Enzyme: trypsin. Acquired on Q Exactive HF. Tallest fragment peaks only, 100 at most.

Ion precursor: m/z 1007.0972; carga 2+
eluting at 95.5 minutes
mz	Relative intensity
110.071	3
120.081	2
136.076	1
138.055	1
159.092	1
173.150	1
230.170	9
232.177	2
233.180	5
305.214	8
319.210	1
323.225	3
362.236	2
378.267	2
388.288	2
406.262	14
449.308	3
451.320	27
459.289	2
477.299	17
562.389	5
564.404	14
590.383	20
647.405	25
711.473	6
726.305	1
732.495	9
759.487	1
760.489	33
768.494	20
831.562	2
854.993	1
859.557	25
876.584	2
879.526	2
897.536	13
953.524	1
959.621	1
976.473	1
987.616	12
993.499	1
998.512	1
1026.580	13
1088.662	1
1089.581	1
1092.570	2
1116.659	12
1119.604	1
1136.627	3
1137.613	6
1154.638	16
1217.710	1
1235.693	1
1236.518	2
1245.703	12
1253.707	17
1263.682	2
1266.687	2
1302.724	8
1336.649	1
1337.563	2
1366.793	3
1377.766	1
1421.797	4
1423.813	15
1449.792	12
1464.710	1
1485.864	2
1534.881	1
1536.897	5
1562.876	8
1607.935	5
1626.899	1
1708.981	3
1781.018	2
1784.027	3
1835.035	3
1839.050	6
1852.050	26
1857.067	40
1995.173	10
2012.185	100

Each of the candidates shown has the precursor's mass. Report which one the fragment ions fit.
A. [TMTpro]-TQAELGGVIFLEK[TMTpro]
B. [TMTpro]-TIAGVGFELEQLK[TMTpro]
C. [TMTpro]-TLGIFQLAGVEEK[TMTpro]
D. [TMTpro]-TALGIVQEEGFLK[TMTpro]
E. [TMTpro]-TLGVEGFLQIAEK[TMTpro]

D, peptide [TMTpro]-TALGIVQEEGFLK[TMTpro]. The b and y ions that match come to 4 for A, 10 for B, 4 for C, 24 for D and 4 for E.

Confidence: confident
Peak labels: 760.489 [b5] | 451.320 [y1] | 859.557 [b6] | 647.405 [b4] | 768.494 [y4] | 590.383 [b3] | 477.299 [b2] | 1253.707 [y8] | 1154.638 [y7] | 1423.813 [y10] | 406.262 [b1] | 564.404 [y2] | 1026.580 [y6] | 897.536 [y5] | 987.616 [b7] | 1449.792 [b11] | 1116.659 [b8] | 1245.703 [b9] | 732.495 [a5] | 1562.876 [b12] | 1302.724 [b10] | 305.214 [intact tag] | 711.473 [y3] | 1137.613 [y7-NH3] | 1607.935 [y12] | 1536.897 [y11] | 562.389 [a3] | 1421.797 [a11] | 449.308 [a2] | 1136.627 [y7-H2O] | 1366.793 [y9] | 879.526 [y5-H2O] | 459.289 [b2-H2O] | 120.081 [imm(F)] | 378.267 [a1] | 831.562 [a6] | 959.621 [a7] | 1217.710 [a9] | 1088.662 [a8] | 1235.693 [y8-H2O] | 1534.881 [a12]